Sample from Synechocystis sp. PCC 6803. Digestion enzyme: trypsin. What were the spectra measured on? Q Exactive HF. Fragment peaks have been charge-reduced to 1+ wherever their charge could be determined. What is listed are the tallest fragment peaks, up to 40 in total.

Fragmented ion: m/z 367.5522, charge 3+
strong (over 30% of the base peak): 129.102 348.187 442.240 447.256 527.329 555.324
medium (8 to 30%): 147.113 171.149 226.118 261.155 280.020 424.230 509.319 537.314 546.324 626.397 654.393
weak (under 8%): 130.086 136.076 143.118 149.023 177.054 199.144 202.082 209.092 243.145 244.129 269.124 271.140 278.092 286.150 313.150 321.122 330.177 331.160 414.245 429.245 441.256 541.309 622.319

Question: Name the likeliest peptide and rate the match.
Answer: ERVGIVVSNK
How sure: firm, 99%
Competing matches: nothing close

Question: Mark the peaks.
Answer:
  147.113 y1
  261.155 y2
  348.187 y3
  447.256 y4
  546.324 y5
  286.150 b2
  442.240 b4
  555.324 b5
  654.393 b6
  129.102 y1-H2O
  130.086 y1-NH3
  243.145 y2-H2O
  244.129 y2-NH3
  330.177 y3-H2O
  331.160 y3-NH3
  429.245 y4-H2O
  269.124 b2-NH3
  424.230 b4-H2O
  537.314 b5-H2O
  414.245 a4
  527.329 a5
  626.397 a6
  171.149 VV-CO internal
  199.144 VV internal
  202.082 SN internal

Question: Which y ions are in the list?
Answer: y1, y2, y3, y4 and y5.

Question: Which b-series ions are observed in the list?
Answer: b2, b4, b5 and b6.

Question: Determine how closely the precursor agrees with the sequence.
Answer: Compared with the calculated m/z (367.5523), the error amounts to -0.2 ppm.